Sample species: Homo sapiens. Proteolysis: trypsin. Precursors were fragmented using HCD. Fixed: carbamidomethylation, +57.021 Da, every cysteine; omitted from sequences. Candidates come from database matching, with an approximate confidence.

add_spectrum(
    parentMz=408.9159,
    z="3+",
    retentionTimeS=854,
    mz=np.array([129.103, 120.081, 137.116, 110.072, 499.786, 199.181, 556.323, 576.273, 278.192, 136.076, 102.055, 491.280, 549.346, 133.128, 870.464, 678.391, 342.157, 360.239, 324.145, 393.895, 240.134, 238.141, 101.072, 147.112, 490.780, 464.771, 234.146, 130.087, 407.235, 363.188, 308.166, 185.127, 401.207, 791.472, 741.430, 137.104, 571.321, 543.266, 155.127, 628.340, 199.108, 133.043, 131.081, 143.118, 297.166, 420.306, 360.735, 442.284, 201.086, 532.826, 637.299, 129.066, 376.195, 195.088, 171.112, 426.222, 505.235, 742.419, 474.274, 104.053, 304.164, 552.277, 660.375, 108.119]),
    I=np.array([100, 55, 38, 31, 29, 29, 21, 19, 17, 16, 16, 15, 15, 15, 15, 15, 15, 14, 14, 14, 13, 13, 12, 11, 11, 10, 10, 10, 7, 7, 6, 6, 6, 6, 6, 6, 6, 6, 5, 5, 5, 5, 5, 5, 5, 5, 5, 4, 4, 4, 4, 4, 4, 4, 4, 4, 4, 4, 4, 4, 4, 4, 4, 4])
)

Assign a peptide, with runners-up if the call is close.
#1 LLKELHKESK [high]

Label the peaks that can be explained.
y1 = 147.112, y2 = 234.146, y3 = 363.188, y4 = 491.280, y5 = 628.340, y6 = 741.430, y7 = 870.464, y8^2 = 499.786, y9^2 = 556.323, y1-H2O = 129.103, y1-NH3 = 130.087, y8-H2O^2 = 490.780, a2 = 199.181, imm. E = 102.055, imm. H = 110.072

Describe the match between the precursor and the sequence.
The calculated value is m/z 408.9152, and the resulting error is +1.7 ppm.

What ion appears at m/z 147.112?
The ion y1 gives the peak at m/z 147.112; it corresponds to the last residue (K), charge 1+.